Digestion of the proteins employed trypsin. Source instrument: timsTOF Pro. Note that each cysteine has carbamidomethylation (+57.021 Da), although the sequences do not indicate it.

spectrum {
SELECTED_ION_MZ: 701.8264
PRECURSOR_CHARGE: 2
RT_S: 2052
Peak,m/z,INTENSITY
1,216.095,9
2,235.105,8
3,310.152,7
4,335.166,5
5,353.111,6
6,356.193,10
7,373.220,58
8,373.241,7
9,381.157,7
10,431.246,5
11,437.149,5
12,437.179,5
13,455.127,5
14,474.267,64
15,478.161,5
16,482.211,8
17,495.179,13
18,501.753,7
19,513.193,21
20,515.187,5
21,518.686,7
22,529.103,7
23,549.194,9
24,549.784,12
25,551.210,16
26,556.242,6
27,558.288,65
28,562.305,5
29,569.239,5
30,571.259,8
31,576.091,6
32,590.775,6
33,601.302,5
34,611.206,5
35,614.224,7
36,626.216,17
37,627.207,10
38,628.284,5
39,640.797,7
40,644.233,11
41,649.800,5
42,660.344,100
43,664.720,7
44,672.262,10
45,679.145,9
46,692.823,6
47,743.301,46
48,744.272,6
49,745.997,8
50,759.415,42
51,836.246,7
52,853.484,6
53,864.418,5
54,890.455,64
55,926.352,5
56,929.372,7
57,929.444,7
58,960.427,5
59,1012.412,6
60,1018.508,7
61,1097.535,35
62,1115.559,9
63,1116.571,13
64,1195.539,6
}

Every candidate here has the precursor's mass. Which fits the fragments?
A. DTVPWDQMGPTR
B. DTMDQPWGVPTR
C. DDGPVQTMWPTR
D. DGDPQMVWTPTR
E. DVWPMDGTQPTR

Answer: D (DGDPQMVWTPTR). Ion types: b and y; matched: 1 for A, 1 for B, 4 for C, 12 for D and 1 for E.

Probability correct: 99%
Fragment annotation: 373.220 is y3, 474.267 is y4, 660.344 is y5, 759.415 is y6, 890.455 is y7, 1018.508 is y8, 1115.559 is y9, 558.288 is y9(2+), 513.193 is b5, 644.233 is b6, 743.301 is b7, 929.372 is b8, 356.193 is y3-NH3, 495.179 is b5-H2O, 626.216 is b6-H2O, 627.207 is b6-NH3, 1012.412 is b9-H2O, 692.823 is parent-H2O(2+), 1116.571 is y9 iso1